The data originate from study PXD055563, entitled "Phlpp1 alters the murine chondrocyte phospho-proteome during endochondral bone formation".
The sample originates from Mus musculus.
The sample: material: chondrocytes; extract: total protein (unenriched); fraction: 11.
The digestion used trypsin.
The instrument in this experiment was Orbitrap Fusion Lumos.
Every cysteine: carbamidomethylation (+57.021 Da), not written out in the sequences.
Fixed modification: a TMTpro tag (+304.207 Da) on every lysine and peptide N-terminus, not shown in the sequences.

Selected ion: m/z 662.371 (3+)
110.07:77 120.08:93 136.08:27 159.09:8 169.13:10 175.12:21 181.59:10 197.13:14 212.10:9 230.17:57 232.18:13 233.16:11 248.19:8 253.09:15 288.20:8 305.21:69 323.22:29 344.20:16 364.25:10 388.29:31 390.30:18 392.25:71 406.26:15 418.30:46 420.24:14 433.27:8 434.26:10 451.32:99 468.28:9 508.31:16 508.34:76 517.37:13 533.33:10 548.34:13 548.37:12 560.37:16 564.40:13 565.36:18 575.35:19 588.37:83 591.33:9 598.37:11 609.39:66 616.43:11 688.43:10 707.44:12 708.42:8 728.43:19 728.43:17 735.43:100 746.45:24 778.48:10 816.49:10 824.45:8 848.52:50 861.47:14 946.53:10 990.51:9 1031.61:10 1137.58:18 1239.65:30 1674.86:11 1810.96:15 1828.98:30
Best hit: SPVFLFEDHTGK - 0.99
Mods: only the fixed ones
Elemental formula: C80[13C]14H143N17[15N]4O25
Bonds covered: 10 of 11
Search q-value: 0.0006
Neutral mass: 1984.091 Da
Order taken from the database: P2-V3
Annotation:
110.07 77 immonium H
120.08 93 immonium F
136.08 27 unassigned
159.09 8 unassigned
169.13 10 PV-CO internal
175.12 21 unassigned
181.59 10 unassigned
197.13 14 PV internal
212.10 9 unassigned
230.17 57 unassigned
232.18 13 unassigned
233.16 11 unassigned
248.19 8 unassigned
253.09 15 DH internal
288.20 8 unassigned
305.21 69 cleaved tag
323.22 29 unassigned
344.20 16 PVF internal
364.25 10 a1
388.29 31 unassigned
390.30 18 unassigned
392.25 71 b1
406.26 15 unassigned
418.30 46 unassigned
420.24 14 unassigned
433.27 8 unassigned
434.26 10 unassigned
451.32 99 y1
468.28 9 unassigned
508.31 16 unassigned
508.34 76 y2
517.37 13 unassigned
533.33 10 unassigned
548.34 13 unassigned
548.37 12 unassigned
560.37 16 a3
564.40 13 unassigned
565.36 18 unassigned
575.35 19 unassigned
588.37 83 b3
591.33 9 unassigned
598.37 11 unassigned
609.39 66 y3
616.43 11 unassigned
688.43 10 unassigned
707.44 12 a4
708.42 8 unassigned
728.43 19 unassigned
728.43 17 y4-H2O
735.43 100 b4
746.45 24 y4
778.48 10 unassigned
816.49 10 unassigned
824.45 8 unassigned
848.52 50 b5
861.47 14 y5
946.53 10 unassigned
990.51 9 y6
1031.61 10 unassigned
1137.58 18 y7
1239.65 30 b8
1674.86 11 unassigned
1810.96 15 unassigned
1828.98 30 unassigned